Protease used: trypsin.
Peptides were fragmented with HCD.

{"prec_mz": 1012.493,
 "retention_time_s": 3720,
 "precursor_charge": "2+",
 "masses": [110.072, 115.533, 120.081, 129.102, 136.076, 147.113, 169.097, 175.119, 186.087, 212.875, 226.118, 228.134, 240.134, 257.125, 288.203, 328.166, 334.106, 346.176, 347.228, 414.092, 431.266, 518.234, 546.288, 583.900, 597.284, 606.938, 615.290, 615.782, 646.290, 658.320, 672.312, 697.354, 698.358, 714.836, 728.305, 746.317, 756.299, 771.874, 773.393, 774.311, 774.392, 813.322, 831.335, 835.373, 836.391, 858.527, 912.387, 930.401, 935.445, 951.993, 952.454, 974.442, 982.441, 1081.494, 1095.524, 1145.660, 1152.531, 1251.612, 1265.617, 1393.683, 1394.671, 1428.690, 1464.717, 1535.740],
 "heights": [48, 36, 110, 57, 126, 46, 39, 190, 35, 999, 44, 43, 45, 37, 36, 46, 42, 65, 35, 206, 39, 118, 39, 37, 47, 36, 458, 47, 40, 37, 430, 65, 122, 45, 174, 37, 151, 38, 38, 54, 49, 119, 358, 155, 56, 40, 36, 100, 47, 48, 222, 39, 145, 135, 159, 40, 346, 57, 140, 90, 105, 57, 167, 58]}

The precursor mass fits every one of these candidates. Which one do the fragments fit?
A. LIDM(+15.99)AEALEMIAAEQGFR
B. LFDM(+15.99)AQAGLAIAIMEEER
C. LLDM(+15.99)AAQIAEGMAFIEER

C, LLDM(+15.99)AAQIAEGMAFIEER. Totals of matched b and y ions: 3 for A, 1 for B and 10 for C.

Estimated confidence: 99%
Peak assignments: 175.119 y1; 546.288 y4; 952.454 y8; 1081.494 y9; 1152.531 y10; 1265.617 y11; 1393.683 y12; 697.354 y12 2+; 1464.717 y13; 1535.740 y14; 935.445 y8-NH3; 334.106 DM(+15.99)A internal; 120.081 F immonium